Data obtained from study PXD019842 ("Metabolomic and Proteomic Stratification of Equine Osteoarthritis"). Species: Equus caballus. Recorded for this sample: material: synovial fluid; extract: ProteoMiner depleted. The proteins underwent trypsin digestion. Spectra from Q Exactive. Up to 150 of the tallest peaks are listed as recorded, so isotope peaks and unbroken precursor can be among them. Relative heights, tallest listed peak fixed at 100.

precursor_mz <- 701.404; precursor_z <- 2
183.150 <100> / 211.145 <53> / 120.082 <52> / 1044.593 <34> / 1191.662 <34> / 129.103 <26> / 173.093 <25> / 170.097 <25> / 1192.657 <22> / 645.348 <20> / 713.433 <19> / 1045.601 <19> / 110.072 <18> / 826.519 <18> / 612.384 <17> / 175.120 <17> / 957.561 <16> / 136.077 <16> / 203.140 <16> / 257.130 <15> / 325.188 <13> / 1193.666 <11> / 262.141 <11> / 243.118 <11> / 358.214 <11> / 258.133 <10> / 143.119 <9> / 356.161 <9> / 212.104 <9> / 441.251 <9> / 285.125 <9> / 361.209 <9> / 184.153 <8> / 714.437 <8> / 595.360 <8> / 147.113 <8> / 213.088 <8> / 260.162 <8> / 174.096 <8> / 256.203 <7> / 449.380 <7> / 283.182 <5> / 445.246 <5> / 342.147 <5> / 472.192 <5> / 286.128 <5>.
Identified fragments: imm. F at 120.082 | y1 at 175.120 | a2 at 183.150 | a2 13C at 184.153 | b2 at 211.145 | int PN at 212.104 | int PNI at 325.188 | b3 at 358.214 | b4 at 445.246 | y5-NH3 at 595.360 | y5 at 612.384 | y6 at 713.433 | y6 13C at 714.437 | y7 at 826.519 | y8 at 957.561 | y9 at 1044.593 | y9 13C at 1045.601 | y10 at 1191.662 | y10 13C at 1192.657 | y10 13C2 at 1193.666
Potential peptides:
  PLFSMITPNILR 99%
Modified residues: none; Explained intensity: 61%; Cleavages seen: 7 of 11; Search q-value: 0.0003; Cleavage: one end was not made by the enzyme